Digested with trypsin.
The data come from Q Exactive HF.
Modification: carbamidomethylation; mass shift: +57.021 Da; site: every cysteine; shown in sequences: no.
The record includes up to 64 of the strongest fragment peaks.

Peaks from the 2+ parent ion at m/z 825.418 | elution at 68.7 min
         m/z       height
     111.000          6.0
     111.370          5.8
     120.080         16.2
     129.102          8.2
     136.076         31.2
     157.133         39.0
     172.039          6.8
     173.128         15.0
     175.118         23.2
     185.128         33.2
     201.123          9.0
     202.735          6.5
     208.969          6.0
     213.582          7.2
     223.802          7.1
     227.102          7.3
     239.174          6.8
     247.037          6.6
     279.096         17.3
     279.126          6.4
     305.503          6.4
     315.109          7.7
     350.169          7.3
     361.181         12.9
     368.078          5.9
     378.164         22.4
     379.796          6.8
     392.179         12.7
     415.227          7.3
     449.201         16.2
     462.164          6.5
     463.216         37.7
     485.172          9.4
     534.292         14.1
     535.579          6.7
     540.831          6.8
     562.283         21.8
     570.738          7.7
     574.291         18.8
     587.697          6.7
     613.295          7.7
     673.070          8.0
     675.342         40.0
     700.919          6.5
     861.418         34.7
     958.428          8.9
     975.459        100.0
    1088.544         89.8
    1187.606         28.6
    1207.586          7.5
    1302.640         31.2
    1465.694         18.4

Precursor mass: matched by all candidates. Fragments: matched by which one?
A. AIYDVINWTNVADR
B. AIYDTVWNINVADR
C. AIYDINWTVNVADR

A, namely AIYDVINWTNVADR.

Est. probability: 99%
Peak labels:
  975.459 y8
  1088.544 y9
  675.342 y6
  157.133 a2
  463.216 b4
  861.418 y7
  185.128 b2
  1302.640 y11
  136.076 imm(Y)
  1187.606 y10
  175.118 y1
  378.164 internal-YDV
  562.283 b5
  574.291 y5
  1465.694 y12
  279.096 internal-YD
  534.292 a5
  361.181 y3
  392.179 internal-IYD
  958.428 y8-NH3